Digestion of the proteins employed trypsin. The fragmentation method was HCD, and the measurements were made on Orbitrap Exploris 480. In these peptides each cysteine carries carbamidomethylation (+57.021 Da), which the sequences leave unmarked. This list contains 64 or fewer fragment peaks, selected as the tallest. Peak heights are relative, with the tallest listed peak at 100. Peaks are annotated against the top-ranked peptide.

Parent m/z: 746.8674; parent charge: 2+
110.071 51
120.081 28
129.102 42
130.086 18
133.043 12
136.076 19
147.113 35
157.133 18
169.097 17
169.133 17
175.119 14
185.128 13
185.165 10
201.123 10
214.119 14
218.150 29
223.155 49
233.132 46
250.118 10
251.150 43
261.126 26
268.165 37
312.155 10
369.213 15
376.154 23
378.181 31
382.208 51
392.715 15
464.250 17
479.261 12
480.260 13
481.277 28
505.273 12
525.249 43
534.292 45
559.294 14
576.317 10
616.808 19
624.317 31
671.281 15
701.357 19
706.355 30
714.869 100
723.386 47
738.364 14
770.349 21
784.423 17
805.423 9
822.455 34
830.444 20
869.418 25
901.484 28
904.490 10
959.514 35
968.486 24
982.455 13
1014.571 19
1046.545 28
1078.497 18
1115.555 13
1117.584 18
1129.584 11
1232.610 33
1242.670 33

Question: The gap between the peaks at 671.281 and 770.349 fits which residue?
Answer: Gap of 99.068 observed, consistent with residue mass 99.068 for valine (V).

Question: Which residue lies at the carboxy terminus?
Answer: Lysine, K.

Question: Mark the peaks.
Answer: 714.869 -> parent-CH4SO 2+; 110.071 -> Imm-H; 723.386 -> y6; 233.132 -> a2; 525.249 -> y4; 129.102 -> y1-H2O; 147.113 -> y1; 959.514 -> y8; 822.455 -> y7; 1232.610 -> y11; 624.317 -> y5; 378.181 -> y3; 706.355 -> y6-NH3; 218.150 -> y2; 120.081 -> Imm-F; 1046.545 -> y9; 261.126 -> b2; 869.418 -> b8; 968.486 -> b9; 376.154 -> b3; 770.349 -> b7; 616.808 -> y11 2+; 1117.584 -> y10; 130.086 -> y1-NH3; 671.281 -> b6; 559.294 -> y10 2+; 480.260 -> y8 2+; 1115.555 -> b10; 133.043 -> Imm-C(cam); 201.123 -> y2-NH3; 312.155 -> b3-CH4SO; 904.490 -> b9-CH4SO; 805.423 -> y7-NH3

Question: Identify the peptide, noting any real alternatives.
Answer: M[+15.9949]LDASHVVVFCAK
Conf.: firm

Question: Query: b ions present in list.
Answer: b2, b3, b6, b7, b8, b9 and b10.